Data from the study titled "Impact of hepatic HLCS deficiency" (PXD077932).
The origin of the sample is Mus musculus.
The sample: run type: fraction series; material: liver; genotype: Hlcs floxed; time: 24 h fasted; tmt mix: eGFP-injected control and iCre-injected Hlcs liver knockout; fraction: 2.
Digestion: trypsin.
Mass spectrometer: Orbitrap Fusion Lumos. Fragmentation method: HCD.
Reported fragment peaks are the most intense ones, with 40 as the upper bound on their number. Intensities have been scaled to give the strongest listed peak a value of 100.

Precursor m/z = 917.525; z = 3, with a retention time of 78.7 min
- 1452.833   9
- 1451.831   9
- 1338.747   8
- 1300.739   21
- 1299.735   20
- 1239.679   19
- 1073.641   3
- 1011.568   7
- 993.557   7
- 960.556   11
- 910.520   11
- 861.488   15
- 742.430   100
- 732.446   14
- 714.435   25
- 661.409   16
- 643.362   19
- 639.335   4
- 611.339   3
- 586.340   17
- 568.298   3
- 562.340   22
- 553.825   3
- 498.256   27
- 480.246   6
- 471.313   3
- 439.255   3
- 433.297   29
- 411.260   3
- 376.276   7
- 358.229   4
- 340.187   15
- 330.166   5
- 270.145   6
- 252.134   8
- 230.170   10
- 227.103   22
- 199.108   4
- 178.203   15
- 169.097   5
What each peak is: 169.097 int. PA; 199.108 int. PE-CO; 227.103 int. PE; 230.170 tag ion; 252.134 int. PAT-H2O; 270.145 int. PAT; 330.166 int. TID; 340.187 int. LPE; 358.229 b1; 376.276 y1; 433.297 y2; 439.255 int. VLPE; 471.313 b2; 498.256 int. PATID; 562.340 y3; 568.298 int. PEIVE; 586.340 b3; 639.335 int. PEIVEA; 643.362 b4; 661.409 y4; 714.435 y5-H2O; 732.446 y5; 742.430 b5; 861.488 y6; 910.520 b7; 960.556 y7; 993.557 b8-H2O; 1011.568 b8; 1073.641 y8; 1239.679 b10; 1299.735 y10; 1300.739 y10 isotope; 1338.747 b11; 1451.831 b12; 1452.833 b12 isotope
Proposed sequence: [TMT6plex]-QLDGVPATIDVLPEIVEAVEGK[TMT6plex] (confidence 99%)
Modifications: a TMT 6/10/11-plex tag on the N-terminus and a TMT 6/10/11-plex tag on K22 | Molecular formula: C118[13C]8H210N26[15N]2O39 | Cleavages seen: 18 of 21 | Protein: 2-Hydroxyacid oxidase 1 (Hao1, Q9WU19) | Organism: Mus musculus